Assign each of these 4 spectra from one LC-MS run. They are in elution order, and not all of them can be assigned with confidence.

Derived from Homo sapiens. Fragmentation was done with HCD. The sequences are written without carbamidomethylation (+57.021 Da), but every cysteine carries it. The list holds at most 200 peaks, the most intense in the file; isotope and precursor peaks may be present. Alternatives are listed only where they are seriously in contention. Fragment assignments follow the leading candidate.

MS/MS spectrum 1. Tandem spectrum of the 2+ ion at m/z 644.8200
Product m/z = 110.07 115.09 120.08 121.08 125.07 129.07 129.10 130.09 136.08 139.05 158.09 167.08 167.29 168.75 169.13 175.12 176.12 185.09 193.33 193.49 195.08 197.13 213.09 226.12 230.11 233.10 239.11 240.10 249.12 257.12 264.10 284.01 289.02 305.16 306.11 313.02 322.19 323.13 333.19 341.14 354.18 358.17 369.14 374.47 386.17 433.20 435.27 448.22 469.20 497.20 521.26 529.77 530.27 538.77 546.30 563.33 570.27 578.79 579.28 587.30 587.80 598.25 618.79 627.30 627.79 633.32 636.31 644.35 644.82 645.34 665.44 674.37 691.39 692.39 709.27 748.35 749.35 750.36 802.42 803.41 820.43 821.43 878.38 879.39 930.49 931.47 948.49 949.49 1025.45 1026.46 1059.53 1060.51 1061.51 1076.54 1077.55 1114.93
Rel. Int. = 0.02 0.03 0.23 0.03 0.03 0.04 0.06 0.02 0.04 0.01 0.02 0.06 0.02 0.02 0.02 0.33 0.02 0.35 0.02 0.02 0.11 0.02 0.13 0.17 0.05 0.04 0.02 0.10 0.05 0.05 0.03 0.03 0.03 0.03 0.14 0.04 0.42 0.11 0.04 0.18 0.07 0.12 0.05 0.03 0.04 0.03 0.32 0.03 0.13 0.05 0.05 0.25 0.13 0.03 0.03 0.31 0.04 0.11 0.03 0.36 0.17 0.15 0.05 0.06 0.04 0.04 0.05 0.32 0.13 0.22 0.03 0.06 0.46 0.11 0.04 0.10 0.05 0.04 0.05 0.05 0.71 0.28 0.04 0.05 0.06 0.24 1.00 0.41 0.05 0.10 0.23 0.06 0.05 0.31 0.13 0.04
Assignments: y1 = 175.12 | y2 = 322.19 | y3 = 435.27 | y4 = 563.33 | y5 = 691.39 | y6 = 820.43 | y7 = 948.49 | y8 = 1076.54 | y8(2+) = 538.77 | y9(2+) = 587.30 | b2 = 213.09 | b3 = 341.14 | b4 = 469.20 | b5 = 598.25 | y1-17 = 158.09 | y2-17 = 305.16 | y4-17 = 546.30 | y5-17 = 674.37 | y6-18 = 802.42 | y6-17 = 803.41 | y7-18 = 930.49 | y7-17 = 931.47 | y8-17 = 1059.53 | y8-18(2+) = 529.77 | y9-17(2+) = 578.79 | b2-18 = 195.08 | b3-18 = 323.13 | b6-17 = 709.27 | a2 = 185.09 | precursor-17(2+) = 636.31 | int PQ = 226.12 | int QQ = 257.12 | int PQQ = 354.18 | int QQE = 386.17 | immonium F = 120.08 | immonium F isotope = 121.08 | y1 isotope = 176.12 | y8-18(2+) isotope = 530.27 | y9(2+) isotope = 587.80 | y5 isotope = 692.39 | y6 isotope = 821.43 | y7 isotope = 949.49 | y8 isotope = 1077.55
Call: DPQQEQQLFR, 99%

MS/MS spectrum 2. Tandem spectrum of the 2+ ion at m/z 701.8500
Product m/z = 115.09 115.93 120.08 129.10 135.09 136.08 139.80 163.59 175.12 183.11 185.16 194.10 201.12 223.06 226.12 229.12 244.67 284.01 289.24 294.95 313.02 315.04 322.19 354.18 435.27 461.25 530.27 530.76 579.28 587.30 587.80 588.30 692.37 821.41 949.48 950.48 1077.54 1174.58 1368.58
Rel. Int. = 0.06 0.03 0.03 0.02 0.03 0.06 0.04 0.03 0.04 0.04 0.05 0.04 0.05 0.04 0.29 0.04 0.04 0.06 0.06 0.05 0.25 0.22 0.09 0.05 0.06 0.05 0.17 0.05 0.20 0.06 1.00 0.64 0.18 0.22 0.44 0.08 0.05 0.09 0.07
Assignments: y1 = 175.12 | y2 = 322.19 | y3 = 435.27 | y5 = 692.37 | y6 = 821.41 | y7 = 949.48 | y8 = 1077.54 | y9 = 1174.58 | y9(2+) = 587.80 | b2 = 229.12 | y8-18(2+) = 530.27 | y8-17(2+) = 530.76 | y9-17(2+) = 579.28 | a2 = 201.12 | int PQ = 226.12 | int PQQ = 354.18 | immonium F = 120.08 | y9(2+) isotope = 588.30 | y7 isotope = 950.48
Call: LDPQQEQ(deam)QLFR, 50%; or LDPQQEQQ(deam)LFR, 50%
These differ only in where the modification sits.

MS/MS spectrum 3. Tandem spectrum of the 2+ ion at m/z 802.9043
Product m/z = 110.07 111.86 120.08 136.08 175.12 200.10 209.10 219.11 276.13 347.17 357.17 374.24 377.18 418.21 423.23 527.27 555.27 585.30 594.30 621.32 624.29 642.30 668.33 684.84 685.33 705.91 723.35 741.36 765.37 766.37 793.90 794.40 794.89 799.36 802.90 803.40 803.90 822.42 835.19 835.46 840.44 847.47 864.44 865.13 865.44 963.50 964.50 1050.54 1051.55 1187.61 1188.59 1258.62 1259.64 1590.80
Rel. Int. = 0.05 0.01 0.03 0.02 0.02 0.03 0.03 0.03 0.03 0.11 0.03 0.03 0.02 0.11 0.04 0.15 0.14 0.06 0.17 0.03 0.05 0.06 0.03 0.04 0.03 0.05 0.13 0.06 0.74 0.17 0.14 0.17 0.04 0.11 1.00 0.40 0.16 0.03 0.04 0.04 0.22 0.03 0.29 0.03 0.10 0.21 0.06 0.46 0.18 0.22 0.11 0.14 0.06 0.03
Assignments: y1 = 175.12 | y7 = 765.37 | y8 = 864.44 | y9 = 963.50 | y10 = 1050.54 | y11 = 1187.61 | y11(2+) = 594.30 | y12 = 1258.62 | b2 = 219.11 | b3 = 347.17 | b4 = 418.21 | b5 = 555.27 | b6 = 642.30 | b8 = 840.44 | y11-18(2+) = 585.30 | y12-17(2+) = 621.32 | y13-18(2+) = 684.84 | y13-17(2+) = 685.33 | b6-18 = 624.29 | b7-18 = 723.35 | b8-18 = 822.42 | a5 = 527.27 | precursor-18(2+) = 793.90 | precursor-17(2+) = 794.40 | precursor(2+) = 802.90 | int QA = 200.10 | int AH = 209.10 | int FQ = 276.13 | int HSVV = 423.23 | immonium H = 110.07 | immonium F = 120.08 | y7 isotope = 766.37 | precursor(2+) isotope = 803.40 | precursor(2+) 2nd isotope = 803.90 | y8 isotope = 865.44 | y10 isotope = 1051.55 | y12 isotope = 1259.64
Call: AFQAHSVVPGSFMAR, 99%

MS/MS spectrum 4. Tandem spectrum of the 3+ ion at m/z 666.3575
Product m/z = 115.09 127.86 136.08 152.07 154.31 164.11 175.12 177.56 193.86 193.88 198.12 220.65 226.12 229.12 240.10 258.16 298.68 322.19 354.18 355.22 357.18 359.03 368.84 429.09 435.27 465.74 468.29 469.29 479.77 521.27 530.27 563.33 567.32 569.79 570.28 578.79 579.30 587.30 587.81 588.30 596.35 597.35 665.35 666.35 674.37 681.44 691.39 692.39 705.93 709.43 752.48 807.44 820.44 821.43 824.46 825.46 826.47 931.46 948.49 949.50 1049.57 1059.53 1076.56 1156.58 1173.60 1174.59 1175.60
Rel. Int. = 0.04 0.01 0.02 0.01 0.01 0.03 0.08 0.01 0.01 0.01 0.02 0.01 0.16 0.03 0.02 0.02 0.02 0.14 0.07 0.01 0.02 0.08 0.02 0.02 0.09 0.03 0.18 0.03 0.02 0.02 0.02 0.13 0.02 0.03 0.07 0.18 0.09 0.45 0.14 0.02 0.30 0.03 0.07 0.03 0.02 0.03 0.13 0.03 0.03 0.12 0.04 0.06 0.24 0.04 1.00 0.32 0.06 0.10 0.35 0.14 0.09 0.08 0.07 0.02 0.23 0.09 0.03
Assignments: y1 = 175.12 | y2 = 322.19 | y3 = 435.27 | y4 = 563.33 | y5 = 691.39 | y6 = 820.44 | y7 = 948.49 | y8 = 1076.56 | y9 = 1173.60 | y9(2+) = 587.30 | b2 = 258.16 | b4 = 468.29 | b5 = 596.35 | b5(2+) = 298.68 | b6 = 709.43 | b6(2+) = 355.22 | b7 = 824.46 | b9 = 1049.57 | y5-17 = 674.37 | y7-17 = 931.46 | y7-18(2+) = 465.74 | y8-17 = 1059.53 | y8-17(2+) = 530.27 | y9-17 = 1156.58 | y9-17(2+) = 578.79 | b7-17 = 807.44 | a6 = 681.44 | precursor(3+) = 666.35 | int PQ-28 = 198.12 | int PQ = 226.12 | int LD = 229.12 | int PQQ = 354.18 | int QLD = 357.18 | int PLQLD = 567.32 | b4 isotope = 469.29 | y9-17(2+) isotope = 579.30 | y9(2+) isotope = 587.81 | y9(2+) 2nd isotope = 588.30 | b5 isotope = 597.35 | y5 isotope = 692.39 | y6 isotope = 821.43 | b7 isotope = 825.46 | b7 2nd isotope = 826.47 | y7 isotope = 949.50 | y9 isotope = 1174.59 | y9 2nd isotope = 1175.60
Call: RTPLQLDPQQEQQLFR, 99%